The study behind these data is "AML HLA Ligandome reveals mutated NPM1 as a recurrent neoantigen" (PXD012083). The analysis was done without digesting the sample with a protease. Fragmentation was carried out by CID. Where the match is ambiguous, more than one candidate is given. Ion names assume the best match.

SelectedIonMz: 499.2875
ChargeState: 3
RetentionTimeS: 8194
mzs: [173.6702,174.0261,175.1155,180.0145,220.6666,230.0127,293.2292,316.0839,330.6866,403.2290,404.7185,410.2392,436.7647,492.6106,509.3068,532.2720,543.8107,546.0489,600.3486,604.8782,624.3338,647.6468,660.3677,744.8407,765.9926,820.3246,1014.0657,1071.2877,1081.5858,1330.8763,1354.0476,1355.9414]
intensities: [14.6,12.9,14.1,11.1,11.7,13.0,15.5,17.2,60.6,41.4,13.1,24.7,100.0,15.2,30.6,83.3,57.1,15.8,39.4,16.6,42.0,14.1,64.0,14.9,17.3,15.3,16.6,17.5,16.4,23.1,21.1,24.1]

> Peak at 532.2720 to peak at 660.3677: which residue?
It works out to 128.0957, which fits lysine (K) (residue mass 128.0950).

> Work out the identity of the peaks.
403.23,y3
532.27,y4
660.37,y5
330.69,y5++
436.76,y7++
543.81,y9++
600.35,y10++
410.24,b4
509.31,b5
624.33,b6

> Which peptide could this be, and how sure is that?
[Gln->pyro-Glu]-QGKIVDLVKELDR, probability 0.99

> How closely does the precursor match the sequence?
The expected m/z is 499.2875, making the error +0.1 ppm.

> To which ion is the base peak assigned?
Identity of m/z 436.7647: y7++ - the last 7 residues (LVKELDR), charge 2+.